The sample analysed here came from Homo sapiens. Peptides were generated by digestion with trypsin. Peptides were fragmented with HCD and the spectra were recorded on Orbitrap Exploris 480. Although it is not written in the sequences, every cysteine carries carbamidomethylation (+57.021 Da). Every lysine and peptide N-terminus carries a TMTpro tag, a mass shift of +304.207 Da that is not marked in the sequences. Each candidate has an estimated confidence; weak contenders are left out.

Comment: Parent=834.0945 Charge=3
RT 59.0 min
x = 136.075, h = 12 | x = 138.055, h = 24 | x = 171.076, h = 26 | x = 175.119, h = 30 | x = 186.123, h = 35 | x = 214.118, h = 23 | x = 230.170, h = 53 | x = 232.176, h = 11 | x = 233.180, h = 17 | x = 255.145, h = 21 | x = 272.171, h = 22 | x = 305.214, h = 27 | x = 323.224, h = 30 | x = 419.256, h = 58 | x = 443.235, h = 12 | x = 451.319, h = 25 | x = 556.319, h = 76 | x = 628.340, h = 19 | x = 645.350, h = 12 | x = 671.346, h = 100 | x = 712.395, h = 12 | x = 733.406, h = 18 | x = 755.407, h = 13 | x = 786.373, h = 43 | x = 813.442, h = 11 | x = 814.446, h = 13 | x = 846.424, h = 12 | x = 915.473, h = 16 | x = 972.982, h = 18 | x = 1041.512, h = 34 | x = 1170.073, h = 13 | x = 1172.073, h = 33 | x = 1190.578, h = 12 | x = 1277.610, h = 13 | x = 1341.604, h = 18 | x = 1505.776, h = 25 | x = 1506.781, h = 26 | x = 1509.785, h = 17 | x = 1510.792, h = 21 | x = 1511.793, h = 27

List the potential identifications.
NPESNYCLKN[+0.9840]DLGNPR
P(correct): 0.99
Not ruled out: none

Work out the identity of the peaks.
175.119 → y1
272.171 → y2
443.235 → y4
556.319 → y5
671.346 → y6
786.373 → y7
1041.512 → y15++
419.256 → b1
645.350 → b3
846.424 → b5
915.473 → b10++
972.982 → b11++
255.145 → y2-NH3
136.075 → Imm-Y
305.214 → intact tag

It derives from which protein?
All-trans-retinol dehydrogenase [NAD(+)] ADH1B (ADH1B, P00325), residues 106 to 121; number of other genes with the same peptide: 1.

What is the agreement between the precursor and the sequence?
Theoretical m/z = 834.0964, thus error = -2.3 ppm.

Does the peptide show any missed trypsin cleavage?
Number missed: 1, directly after K9.

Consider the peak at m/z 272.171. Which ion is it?
The ion observed at m/z 272.171 is y2. It represents the last 2 residues (PR), charge 1+.